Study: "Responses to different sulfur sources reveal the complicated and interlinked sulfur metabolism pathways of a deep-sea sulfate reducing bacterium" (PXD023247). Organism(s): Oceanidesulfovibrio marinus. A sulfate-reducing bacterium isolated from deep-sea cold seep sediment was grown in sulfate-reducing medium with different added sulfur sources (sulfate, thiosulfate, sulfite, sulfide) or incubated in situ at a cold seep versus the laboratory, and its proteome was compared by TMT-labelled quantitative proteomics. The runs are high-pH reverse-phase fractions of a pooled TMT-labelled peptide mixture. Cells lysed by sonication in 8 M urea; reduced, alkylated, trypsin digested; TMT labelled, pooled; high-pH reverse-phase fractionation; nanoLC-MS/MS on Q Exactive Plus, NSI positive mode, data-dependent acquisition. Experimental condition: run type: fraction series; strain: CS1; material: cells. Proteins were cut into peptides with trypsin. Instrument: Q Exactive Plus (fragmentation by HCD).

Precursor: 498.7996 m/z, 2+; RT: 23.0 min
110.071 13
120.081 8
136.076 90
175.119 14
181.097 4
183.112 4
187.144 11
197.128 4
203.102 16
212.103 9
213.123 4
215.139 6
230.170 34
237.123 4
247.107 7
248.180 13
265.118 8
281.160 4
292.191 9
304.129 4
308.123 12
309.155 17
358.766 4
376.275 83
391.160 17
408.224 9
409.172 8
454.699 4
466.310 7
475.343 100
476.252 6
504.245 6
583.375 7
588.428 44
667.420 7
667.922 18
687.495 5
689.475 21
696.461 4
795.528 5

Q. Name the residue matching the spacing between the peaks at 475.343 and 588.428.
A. The distance between the peaks is 113.085, which fits the residue mass of leucine or isoleucine (L/I), 113.084.

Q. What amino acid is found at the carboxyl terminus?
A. The residue is lysine (K).

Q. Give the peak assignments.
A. 475.343 (y2+), 136.076 (imm Y), 376.275 (y1+), 588.428 (y3+), 230.170 (whole tag), 689.475 (y4+), 391.160 (b4-H2O+), 308.123 (b3+), 187.144 (internal TL-CO), 409.172 (b4+), 265.118 (internal YT), 247.107 (internal YT-H2O), 215.139 (internal TL), 504.245 (b5-H2O+), 237.123 (internal YT-CO), 197.128 (internal TL-H2O)

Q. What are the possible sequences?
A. SGYTLVK[TMT6plex], probability 95%

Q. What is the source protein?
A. UDP-N-acetylenolpyruvoylglucosamine reductase (murB, A0ABX6NE71), residues 284 to 290.

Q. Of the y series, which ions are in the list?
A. y1, y2, y3 and y4.